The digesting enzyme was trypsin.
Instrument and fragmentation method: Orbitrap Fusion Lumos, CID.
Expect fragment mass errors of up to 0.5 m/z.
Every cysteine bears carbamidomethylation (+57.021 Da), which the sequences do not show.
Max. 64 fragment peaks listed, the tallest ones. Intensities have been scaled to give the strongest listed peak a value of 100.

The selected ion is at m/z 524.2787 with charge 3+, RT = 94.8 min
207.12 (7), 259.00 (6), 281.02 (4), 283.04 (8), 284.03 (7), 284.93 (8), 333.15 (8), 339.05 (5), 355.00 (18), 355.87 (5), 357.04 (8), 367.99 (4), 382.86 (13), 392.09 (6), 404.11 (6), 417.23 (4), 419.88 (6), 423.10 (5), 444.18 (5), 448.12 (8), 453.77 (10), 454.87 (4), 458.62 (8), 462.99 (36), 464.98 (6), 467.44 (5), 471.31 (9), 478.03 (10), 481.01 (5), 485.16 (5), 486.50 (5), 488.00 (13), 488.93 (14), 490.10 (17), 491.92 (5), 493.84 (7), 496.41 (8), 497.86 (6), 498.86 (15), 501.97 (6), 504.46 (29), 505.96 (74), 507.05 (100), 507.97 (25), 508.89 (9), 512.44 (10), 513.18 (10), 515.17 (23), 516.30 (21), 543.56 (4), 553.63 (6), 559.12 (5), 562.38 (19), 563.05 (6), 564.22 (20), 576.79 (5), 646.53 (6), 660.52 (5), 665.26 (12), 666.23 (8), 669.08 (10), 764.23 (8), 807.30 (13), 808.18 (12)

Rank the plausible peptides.
SFNVPYVVTFELR, probability 98%

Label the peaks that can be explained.
b9++ = 504.46 | y4 = 564.22 | y9++ = 562.38 | b6++ = 355.00 | y6++ = 382.86 | b7 = 807.30 | y5 = 665.26 | b8++ = 453.77 | y11++ = 669.08 | y5++ = 333.15 | b4 = 448.12 | y6 = 764.23 | a2 = 207.12 | y3 = 417.23

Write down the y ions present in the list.
y3, y4, y5, y6, y9 and y11.

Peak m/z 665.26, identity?
Peak at m/z 665.26, assigned y5: the last 5 residues (TFELR), charge 1+.

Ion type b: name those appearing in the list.
b4, b6, b7, b8 and b9.